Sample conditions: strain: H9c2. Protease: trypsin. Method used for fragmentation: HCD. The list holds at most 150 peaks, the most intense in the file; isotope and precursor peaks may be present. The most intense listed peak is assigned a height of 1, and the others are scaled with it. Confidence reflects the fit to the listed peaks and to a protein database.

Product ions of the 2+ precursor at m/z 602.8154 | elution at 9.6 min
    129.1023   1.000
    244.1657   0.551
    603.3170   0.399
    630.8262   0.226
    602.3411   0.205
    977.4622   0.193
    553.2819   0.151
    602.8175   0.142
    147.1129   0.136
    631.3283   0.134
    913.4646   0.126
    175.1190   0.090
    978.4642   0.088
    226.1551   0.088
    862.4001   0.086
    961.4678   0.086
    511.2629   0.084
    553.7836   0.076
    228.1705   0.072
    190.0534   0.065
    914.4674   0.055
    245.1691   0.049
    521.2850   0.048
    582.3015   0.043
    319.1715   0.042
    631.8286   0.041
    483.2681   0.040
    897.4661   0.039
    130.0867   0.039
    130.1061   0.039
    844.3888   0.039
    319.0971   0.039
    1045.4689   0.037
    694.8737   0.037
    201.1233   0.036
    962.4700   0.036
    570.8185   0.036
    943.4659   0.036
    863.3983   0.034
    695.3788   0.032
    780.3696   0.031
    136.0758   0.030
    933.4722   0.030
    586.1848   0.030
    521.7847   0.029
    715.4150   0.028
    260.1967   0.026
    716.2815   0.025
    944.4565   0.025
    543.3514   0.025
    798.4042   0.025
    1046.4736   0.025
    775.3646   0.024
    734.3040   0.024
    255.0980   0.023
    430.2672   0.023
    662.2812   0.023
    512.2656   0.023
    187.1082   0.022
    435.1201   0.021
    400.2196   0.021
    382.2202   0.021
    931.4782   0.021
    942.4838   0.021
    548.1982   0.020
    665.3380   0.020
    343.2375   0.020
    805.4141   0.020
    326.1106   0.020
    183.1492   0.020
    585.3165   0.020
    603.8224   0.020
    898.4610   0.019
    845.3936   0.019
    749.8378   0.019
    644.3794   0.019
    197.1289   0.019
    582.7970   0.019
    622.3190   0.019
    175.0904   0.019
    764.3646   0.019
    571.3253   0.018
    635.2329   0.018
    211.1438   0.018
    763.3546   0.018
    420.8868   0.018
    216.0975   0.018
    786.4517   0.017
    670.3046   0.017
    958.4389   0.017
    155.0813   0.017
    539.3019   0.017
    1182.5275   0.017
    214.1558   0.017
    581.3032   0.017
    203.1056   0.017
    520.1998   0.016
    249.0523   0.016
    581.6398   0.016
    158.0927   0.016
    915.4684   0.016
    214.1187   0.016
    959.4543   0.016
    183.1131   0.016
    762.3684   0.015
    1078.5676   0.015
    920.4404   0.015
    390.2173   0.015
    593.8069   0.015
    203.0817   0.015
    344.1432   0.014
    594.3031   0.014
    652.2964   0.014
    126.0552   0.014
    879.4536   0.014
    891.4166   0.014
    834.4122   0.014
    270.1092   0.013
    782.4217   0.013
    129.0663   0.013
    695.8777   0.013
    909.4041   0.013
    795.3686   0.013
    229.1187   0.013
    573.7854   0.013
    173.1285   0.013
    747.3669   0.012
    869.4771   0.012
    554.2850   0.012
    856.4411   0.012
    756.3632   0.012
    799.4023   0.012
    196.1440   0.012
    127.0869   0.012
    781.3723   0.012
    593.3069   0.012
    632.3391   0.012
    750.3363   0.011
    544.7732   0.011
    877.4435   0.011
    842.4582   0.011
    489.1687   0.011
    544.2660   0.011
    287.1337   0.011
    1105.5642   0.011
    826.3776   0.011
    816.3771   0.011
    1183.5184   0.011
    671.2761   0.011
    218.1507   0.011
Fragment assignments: 147.11 y(1) +K, 244.17 y(2) +P, 343.24 y(3) +V, 430.27 y(4) +S, 543.35 y(5) +I, 805.41 y(7) +M[Oxidation]D, 920.44 y(8) +D, 977.46 y(9) +G, 1105.56 y(10) +K, 553.28 y(10) 2+, 228.17 b(2) +VK, 400.22 b(4) +GD, 662.28 b(6) +M[Oxidation]D, 775.36 b(7) +I, 862.40 b(8) +S, 961.47 b(9) +V, 129.10 y(1)-H2O, 130.09 y(1)-NH3, 226.16 y(2)-H2O, 856.44 y(8)-CH4SO, 913.46 y(9)-CH4SO, 959.45 y(9)-H2O, 521.29 y(10)-CH4SO 2+, 544.77 y(10)-NH3 2+, 211.14 b(2)-NH3, 798.40 b(8)-CH4SO, 844.39 b(8)-H2O, 897.47 b(9)-CH4SO, 747.37 a(7), 933.47 a(9), 570.82 parent-CH4SO 2+, 593.81 parent-H2O 2+, 602.82 parent 2+, 435.12 internal-GDM[Oxidation]D, 130.11 y(1)-H2O iso1, 245.17 y(2) iso1, 521.78 y(10)-CH4SO 2+ iso1, 553.78 y(10) 2+ iso1, 554.29 y(10) 2+ iso2, 571.33 parent-CH4SO 2+ iso1, 594.30 parent-H2O 2+ iso1, 799.40 b(8)-CH4SO iso1, 845.39 b(8)-H2O iso1, 863.40 b(8) iso1, 914.47 y(9)-CH4SO iso1, 915.47 y(9)-CH4SO iso2, 962.47 b(9) iso1, 978.46 y(9) iso1
Best match: VKGDM[Oxidation]DISVPK
Confidence in the match: confident
Formula: C51H89N13O18S
Calculated mass: 1203.6169 Da
Intensity explained: 55%
Cleavages seen: 9 of 10
Precursor neutral mass: 1203.616 Da